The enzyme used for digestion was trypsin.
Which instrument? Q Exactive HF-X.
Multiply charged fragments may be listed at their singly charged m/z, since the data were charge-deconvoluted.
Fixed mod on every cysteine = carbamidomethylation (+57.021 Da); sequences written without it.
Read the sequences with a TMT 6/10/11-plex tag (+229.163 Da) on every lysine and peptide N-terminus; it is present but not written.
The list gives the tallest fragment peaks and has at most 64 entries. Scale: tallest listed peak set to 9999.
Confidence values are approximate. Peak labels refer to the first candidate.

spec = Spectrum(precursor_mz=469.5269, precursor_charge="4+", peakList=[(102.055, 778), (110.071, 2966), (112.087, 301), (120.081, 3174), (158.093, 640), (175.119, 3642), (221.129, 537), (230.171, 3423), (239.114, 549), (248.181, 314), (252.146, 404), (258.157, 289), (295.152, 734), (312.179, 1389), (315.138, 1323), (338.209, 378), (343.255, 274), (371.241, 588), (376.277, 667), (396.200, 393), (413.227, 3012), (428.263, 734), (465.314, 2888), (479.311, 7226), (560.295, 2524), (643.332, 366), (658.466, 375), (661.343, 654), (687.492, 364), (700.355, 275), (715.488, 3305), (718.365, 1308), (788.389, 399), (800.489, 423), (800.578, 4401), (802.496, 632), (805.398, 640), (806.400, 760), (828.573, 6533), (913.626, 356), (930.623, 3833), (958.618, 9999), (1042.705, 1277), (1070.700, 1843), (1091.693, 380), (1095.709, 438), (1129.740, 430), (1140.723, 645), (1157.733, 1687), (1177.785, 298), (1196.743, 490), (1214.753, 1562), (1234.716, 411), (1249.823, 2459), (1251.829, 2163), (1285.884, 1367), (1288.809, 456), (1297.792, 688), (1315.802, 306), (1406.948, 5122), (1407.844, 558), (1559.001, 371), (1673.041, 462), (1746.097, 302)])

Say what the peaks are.
175.12 y1, 312.18 y2, 413.23 y3, 560.30 y4, 661.34 y5, 718.37 y6, 805.40 y7, 658.47 b2, 715.49 b3, 828.57 b4, 479.31 b5++, 1070.70 b6, 1157.73 b7, 1214.75 b8, 1315.80 b9, 158.09 y1-NH3, 295.15 y2-NH3, 396.20 y3-NH3, 643.33 y5-H2O, 700.36 y6-H2O, 1196.74 b8-H2O, 1297.79 b9-H2O, 687.49 a3, 800.58 a4, 1042.71 a6, 1129.74 a7, 239.11 internal TH, 102.06 E immonium, 110.07 H immonium, 112.09 R-NH3 immonium, 120.08 F immonium, 230.17 cleaved tag

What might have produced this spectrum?
- AKGLEISGTFTHR	near certain

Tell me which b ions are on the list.
b2, b3, b4, b5, b6, b7, b8 and b9.

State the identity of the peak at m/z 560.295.
Ion: y4. m/z: 560.295. Corresponds to the last 4 residues (FTHR), charge 1+.

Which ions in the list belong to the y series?
y1, y2, y3, y4, y5, y6 and y7.

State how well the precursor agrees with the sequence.
Error +0.3 ppm vs. calculated m/z 469.5268.